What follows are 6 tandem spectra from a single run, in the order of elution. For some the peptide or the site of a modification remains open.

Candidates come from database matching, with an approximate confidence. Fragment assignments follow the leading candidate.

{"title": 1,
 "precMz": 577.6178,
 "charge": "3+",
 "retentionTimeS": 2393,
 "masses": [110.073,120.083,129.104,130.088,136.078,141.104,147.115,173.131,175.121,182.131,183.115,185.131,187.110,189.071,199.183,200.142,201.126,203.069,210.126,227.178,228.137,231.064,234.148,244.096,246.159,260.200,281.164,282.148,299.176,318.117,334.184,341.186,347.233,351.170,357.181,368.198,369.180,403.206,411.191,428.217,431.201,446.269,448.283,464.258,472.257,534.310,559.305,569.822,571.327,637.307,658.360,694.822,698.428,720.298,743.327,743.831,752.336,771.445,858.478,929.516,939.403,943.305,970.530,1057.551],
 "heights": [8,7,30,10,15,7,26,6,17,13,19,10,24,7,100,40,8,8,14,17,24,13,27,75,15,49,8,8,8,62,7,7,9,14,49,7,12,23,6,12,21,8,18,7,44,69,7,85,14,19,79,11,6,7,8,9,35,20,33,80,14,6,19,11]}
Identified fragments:
110.073 imm. H
129.104 y(1)-H2O
130.088 y(1)-NH3
147.115 y(1)
199.183 a(2)
227.178 b(2)
234.148 y(2)
347.233 y(3)
448.283 y(4)
637.307 y(11)^2+
694.822 y(12)^2+
698.428 y(6)
743.327 y(13)-H2O^2+
743.831 y(13)-H2O^2+ isotope
752.336 y(13)^2+
Plausible peptides:
* LIDDSEDEDHITLSK isolated at M+1 | 0.99

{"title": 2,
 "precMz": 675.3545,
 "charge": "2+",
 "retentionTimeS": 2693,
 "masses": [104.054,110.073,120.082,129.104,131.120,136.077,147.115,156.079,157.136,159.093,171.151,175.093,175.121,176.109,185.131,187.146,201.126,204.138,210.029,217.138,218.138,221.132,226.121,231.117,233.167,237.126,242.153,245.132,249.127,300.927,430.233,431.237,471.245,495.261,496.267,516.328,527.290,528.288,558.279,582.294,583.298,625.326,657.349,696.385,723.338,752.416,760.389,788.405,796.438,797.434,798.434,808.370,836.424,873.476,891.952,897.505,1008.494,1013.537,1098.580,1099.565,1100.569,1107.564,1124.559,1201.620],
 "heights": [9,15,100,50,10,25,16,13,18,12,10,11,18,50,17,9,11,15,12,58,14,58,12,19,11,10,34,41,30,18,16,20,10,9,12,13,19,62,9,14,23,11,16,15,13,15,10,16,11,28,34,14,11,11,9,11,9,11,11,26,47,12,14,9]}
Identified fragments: -
Plausible peptides: unknown

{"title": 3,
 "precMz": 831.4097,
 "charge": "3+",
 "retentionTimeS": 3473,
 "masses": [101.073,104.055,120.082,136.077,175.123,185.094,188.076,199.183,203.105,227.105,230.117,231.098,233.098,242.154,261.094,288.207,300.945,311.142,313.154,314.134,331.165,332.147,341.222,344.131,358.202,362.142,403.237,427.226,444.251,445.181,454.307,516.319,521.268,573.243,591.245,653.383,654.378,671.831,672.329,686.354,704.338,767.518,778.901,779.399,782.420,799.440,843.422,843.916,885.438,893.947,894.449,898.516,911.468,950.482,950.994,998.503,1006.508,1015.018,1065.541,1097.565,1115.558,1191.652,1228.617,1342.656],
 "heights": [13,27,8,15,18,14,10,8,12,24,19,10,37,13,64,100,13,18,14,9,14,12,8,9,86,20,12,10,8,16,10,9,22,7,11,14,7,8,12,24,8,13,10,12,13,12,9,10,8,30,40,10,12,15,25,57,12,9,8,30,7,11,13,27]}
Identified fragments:
101.073 imm. Q
104.055 imm. M
175.123 y(1)
185.094 int(TT-H2O)
203.105 int(TT)
230.117 int(TQ)
231.098 int(ET)
233.098 a(2)
242.154 int(QI)
261.094 b(2)
288.207 y(2)
313.154 int(TTQ-H2O)
331.165 int(TTQ)
332.147 int(ETT)
344.131 b(3)-H2O
362.142 b(3)
403.237 y(3)
444.251 int(TTQI)
445.181 b(4)-H2O
516.319 y(4)
573.243 b(5)-H2O
591.245 b(5)
653.383 y(5)
671.831 y(11)^2+
672.329 y(11)^2+ isotope
704.338 b(6)
778.901 y(13)^2+
779.399 y(13)^2+ isotope
782.420 y(6)
843.422 y(14)^2+
843.916 y(14)^2+ isotope
885.438 y(15)-NH3^2+
893.947 y(15)^2+
894.449 y(7)-NH3
911.468 y(7)
950.482 y(16)^2+
998.503 y(8)
1097.565 y(9)
1115.558 y(19)^2+
1228.617 y(10)
1342.656 y(11)
Plausible peptides:
* METTQITETINMVSEEHLDIR isolated at M+2 | 0.99

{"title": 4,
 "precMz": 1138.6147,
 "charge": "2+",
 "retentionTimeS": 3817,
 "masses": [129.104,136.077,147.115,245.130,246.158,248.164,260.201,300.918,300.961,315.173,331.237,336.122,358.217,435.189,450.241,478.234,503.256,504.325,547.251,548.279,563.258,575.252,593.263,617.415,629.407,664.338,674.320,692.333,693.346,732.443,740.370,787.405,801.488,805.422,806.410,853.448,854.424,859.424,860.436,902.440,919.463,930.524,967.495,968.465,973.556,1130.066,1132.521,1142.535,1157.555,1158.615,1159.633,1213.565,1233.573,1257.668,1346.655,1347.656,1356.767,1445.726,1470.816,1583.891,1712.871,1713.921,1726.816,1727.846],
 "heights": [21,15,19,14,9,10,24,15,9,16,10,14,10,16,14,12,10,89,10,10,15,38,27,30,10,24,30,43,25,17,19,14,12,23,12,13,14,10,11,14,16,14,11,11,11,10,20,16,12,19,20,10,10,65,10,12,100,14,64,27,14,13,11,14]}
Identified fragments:
129.104 y(1)-H2O
136.077 imm. Y
147.115 y(1)
245.130 int(PF)
260.201 y(2)
315.173 b(4)
336.122 int(GYD)
358.217 int(LPF)
435.189 int(GYDV)
450.241 a(5)
478.234 b(5)
504.325 y(4)
575.252 b(6)-H2O
593.263 b(6)
617.415 y(5)
664.338 a(7)
674.320 b(7)-H2O
692.333 b(7)
732.443 y(6)
787.405 b(8)-H2O
805.422 b(8)
902.440 b(9)-NH3
919.463 b(9)
1157.555 b(12)-NH3
1356.767 y(12)
1470.816 y(13)
1583.891 y(14)
Plausible peptides:
* SGIGYDVINPTGQQLDLPFLK isolated at M+1 | 0.99

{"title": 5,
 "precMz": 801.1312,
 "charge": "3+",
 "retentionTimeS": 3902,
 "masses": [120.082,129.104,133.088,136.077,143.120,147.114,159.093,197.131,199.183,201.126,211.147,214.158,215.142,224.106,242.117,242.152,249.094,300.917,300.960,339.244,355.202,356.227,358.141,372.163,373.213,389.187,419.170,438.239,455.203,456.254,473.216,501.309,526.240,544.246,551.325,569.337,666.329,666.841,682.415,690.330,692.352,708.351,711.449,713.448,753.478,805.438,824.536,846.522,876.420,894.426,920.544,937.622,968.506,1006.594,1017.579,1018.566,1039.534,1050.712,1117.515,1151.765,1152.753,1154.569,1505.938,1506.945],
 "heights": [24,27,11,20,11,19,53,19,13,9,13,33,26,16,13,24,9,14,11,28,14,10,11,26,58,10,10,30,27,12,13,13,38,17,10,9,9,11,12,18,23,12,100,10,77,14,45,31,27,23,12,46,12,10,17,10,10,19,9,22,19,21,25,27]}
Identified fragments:
120.082 imm. F
129.104 y(1)-H2O
147.114 y(1)
159.093 imm. W
197.131 int(LT-H2O)
201.126 int(SL)
211.147 int(LP)
214.158 a(2)
215.142 int(LT)
224.106 int(PGS-H2O)
242.117 int(PGS)
242.152 b(2)
249.094 int(M(ox)T)
339.244 int(PIK)
355.202 y(3)-H2O
356.227 y(6)^2+
372.163 b(3)-NH3
373.213 y(3)
389.187 b(3)
456.254 int(PGSLT)
473.216 b(4)-NH3
501.309 y(4)
544.246 b(5)-NH3
569.337 int(PGSLTI)
690.330 b(6)-H2O
708.351 b(6)
711.449 y(6)
753.478 y(14)^2+
824.536 y(7)
846.522 y(15)^2+
876.420 b(7)-H2O
894.426 b(7)
937.622 y(8)
1050.712 y(9)
1117.515 b(10)-H2O
1151.765 y(10)
1505.938 y(14)
1506.945 y(14) isotope
Plausible peptides:
* QLM(ox)TAFWPGSLTIILPIKPEK isolated at M+2 | 0.99

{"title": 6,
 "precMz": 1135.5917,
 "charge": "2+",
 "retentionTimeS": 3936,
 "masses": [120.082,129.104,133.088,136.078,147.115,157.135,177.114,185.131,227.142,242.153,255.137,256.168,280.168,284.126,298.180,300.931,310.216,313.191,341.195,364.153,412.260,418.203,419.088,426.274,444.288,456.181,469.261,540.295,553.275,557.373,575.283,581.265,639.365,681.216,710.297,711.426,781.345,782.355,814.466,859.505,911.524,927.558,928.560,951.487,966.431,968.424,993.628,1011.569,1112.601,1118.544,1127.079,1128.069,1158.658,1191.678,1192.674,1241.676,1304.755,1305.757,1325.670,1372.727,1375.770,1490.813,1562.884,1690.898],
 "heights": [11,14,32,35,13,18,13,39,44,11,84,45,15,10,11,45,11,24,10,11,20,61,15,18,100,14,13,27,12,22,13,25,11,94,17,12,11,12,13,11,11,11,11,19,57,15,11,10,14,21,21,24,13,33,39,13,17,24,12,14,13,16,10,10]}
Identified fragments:
129.104 y(1)-H2O
136.078 imm. Y
147.115 y(1)
157.135 int(AI-CO)
185.131 int(AI)
227.142 a(2)
242.153 int(LQ)
255.137 b(2)
280.168 int(LPS-H2O)
298.180 int(LPS)
364.153 int(YEA)
418.203 b(3)
426.274 y(4)-H2O
444.288 y(4)
456.181 int(YYE)
553.275 a(4)
557.373 y(5)
581.265 b(4)
710.297 b(5)
781.345 b(6)
814.466 y(7)
927.558 y(8)
928.560 y(8) isotope
966.431 b(8)
1127.079 precursor-NH3^2+
1191.678 y(10)
1192.674 y(10) isotope
1304.755 y(11)
1305.757 y(11) isotope
1375.770 y(12)
Plausible peptides:
* (+26)-EVYYEANAITYLQELPSIK | 0.90

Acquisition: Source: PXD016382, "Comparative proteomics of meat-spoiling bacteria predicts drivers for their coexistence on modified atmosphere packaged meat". Sample details: material: bacterial cells; medium: meat simulation medium; time: exponential growth phase. Peptides were produced with trypsin as the protease. The mass spectrometer used was Q Exactive HF-X, with HCD as the fragmentation method.